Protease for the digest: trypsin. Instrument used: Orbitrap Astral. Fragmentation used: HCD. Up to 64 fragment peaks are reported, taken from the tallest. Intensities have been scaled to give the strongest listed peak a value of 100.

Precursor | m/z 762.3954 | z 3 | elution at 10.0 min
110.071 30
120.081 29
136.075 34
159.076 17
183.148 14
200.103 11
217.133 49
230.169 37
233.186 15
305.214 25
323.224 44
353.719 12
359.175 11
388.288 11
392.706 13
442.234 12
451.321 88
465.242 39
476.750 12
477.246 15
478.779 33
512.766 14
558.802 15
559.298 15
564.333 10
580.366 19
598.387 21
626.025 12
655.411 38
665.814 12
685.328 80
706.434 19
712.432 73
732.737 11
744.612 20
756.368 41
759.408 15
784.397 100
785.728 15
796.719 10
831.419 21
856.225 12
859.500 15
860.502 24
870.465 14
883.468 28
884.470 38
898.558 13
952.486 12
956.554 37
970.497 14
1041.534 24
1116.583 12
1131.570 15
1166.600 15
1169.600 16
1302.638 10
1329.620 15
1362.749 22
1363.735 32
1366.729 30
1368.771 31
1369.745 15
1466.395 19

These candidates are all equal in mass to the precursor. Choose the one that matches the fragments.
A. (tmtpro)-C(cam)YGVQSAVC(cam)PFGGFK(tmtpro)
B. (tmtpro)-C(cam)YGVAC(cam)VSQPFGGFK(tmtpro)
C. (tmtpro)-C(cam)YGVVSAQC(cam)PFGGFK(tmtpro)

C.

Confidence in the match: 99%
Assignments:
  120.081 immonium F
  136.075 immonium Y
  159.076 int. SA
  200.103 int. AQ
  305.214 cleaved tag
  451.321 y(1)
  465.242 b(1)
  478.779 y(6)^2
  558.802 y(7)^2
  598.387 y(2)
  655.411 y(3)
  685.328 b(3)
  712.432 y(4)
  784.397 b(4)
  859.500 y(5)
  883.468 b(5)
  952.486 b(6)-18
  956.554 y(6)
  970.497 b(6)
  1041.534 b(7)
  1116.583 y(7)
  1169.600 b(8)
  1329.620 b(9)